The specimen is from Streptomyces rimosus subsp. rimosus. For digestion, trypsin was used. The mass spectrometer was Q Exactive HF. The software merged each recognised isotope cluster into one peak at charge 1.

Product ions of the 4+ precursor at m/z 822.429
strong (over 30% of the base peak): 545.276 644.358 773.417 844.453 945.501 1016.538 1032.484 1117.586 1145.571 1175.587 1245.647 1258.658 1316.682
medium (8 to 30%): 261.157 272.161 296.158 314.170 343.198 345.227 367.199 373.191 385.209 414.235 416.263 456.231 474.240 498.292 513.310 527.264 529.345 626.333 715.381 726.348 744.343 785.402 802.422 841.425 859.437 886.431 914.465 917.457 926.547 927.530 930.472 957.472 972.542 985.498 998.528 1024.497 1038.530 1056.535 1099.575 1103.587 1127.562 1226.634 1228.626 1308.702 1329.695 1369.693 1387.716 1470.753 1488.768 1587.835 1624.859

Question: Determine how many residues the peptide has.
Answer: It has 35 residues.

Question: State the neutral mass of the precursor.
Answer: 3285.687 Da, found by subtracting 1.00728 from the m/z and multiplying the difference by 4.

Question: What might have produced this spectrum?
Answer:
#1 TAVAMAVASGAQSLEAAAVVTAAQTATAEDLAAVR 0.99

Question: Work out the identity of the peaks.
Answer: {"y9": 945.501, "y11": 1117.586, "y8": 844.453, "y10": 1016.538, "b13": 1145.571, "y7": 773.417, "b14": 1258.658, "b6": 545.276, "y13": 1316.682, "y12": 1245.647, "y5": 529.345, "b6-H2O": 527.264, "b3": 272.161, "b4": 343.198, "internal-LEAA": 385.209, "internal-LEA": 314.170, "y15": 1488.768, "b8": 715.381, "y4": 416.263, "y10-H2O": 998.528, "y11-H2O": 1099.575, "b5-H2O": 456.231, "b13-H2O": 1127.562, "b5": 474.240, "y3": 345.227, "y12-NH3": 1228.626, "b7-H2O": 626.333, "internal-LEA-H2O": 296.158, "b10": 859.437, "y16": 1587.835, "b10-H2O": 841.425, "y15-H2O": 1470.753, "b11": 930.472, "internal-AVAM": 373.191}